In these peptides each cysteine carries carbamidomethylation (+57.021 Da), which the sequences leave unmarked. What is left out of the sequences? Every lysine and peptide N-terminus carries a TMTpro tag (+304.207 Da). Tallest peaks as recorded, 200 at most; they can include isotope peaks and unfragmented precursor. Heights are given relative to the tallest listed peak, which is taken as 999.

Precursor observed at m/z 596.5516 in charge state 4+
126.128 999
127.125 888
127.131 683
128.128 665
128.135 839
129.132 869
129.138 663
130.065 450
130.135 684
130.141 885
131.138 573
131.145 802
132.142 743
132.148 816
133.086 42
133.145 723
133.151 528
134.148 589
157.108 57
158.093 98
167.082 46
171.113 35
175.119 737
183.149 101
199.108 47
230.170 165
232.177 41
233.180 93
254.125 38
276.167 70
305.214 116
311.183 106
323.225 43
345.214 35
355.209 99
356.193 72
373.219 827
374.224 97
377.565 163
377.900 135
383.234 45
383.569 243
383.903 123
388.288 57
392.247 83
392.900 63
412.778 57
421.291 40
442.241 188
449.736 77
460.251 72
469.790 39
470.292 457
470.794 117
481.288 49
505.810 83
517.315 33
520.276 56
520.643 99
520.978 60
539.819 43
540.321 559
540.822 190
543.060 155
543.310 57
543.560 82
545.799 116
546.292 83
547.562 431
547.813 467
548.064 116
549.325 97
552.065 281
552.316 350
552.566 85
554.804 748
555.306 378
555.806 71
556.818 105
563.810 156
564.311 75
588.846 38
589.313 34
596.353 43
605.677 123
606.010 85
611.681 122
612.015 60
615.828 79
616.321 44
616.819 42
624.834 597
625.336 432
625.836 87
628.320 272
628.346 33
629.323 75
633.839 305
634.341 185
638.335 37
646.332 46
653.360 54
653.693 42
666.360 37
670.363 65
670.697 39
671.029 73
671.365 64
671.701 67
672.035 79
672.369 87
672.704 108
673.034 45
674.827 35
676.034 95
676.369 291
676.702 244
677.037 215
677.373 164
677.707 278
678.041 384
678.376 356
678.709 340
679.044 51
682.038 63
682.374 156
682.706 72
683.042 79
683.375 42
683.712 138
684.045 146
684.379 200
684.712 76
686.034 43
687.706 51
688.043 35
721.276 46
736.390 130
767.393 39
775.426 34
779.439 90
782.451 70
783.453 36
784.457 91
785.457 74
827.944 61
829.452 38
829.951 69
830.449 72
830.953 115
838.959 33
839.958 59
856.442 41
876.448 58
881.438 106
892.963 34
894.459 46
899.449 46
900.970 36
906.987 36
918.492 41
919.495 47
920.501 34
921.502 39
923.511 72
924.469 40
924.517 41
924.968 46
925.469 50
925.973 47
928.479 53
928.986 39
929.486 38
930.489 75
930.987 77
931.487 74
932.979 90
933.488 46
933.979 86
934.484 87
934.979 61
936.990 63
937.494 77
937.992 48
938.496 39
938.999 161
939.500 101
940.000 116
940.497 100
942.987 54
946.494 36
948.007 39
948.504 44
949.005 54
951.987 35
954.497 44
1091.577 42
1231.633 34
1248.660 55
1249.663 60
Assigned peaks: 126.128 tag reporter, 127.125 tag reporter, 127.131 tag reporter, 128.128 tag reporter, 128.135 tag reporter, 129.132 tag reporter, 129.138 tag reporter, 130.135 tag reporter, 130.141 tag reporter, 131.138 tag reporter, 131.145 tag reporter, 132.142 tag reporter, 132.148 tag reporter, 133.145 tag reporter, 133.151 tag reporter, 134.148 tag reporter, 157.108 y1-18, 158.093 y1-17, 175.119 y1, 276.167 y2, 305.214 whole tag, 355.209 y3-18, 356.193 y3-17, 373.219 y3, 374.224 y3 13C, 392.247 b1, 412.778 b2^2, 442.241 y4-98, 449.736 y7-98^2, 470.292 b3^2, 470.794 b3^2 13C, 481.288 int(PINR), 505.810 b4^2, 540.321 b5-98^2, 540.822 b5-98^2 13C, 554.804 y9-98^2, 555.306 y9-98^2 13C, 555.806 y9-98^2 13C2, 588.846 b6-98^2, 589.313 b5^2, 628.320 y5-98, 629.323 y5-98 13C, 829.452 b9^2, 829.951 b9^2 13C, 830.449 b9^2 13C2, 830.953 b9^2 13C3
Proposed sequence: SKDAS(+79.97)PINRWS(+79.97)PTR
Assignment confidence: 0.99
Modified residues: phosphorylation on S5 and phosphorylation on S11
Chemical formula: C85[13C]14H163N25[15N]4O34P2
Explained intensity: 54%
Bonds covered: 9 of 13
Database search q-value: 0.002
Order taken from the database: P6-R9, W10-S11

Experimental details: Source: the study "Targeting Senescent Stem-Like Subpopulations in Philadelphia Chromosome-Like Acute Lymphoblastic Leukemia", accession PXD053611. Source organism: Mus musculus. Cells were lysed, digested, desalted and labelled with TMT16, then pooled. The pool was separated by high-pH HPLC into 40 fractions concatenated to 20. Phosphopeptides were enriched with TiO2 and analysed on a Q Exactive HF. Sample details: run type: fraction series; material: leukemia cells from xenograft; health: CRLF2-rearranged Ph-like B-cell acute lymphoblastic leukemia; treatment: ruxolitinib in vivo; extract: TiO2 phosphopeptide enrichment; mixed channels: ruxolitinib 0, 3, 7, 28, 56 days in two xenograft models; fraction: 7. The peptides result from digestion with trypsin. Acquired on Q Exactive HF with HCD.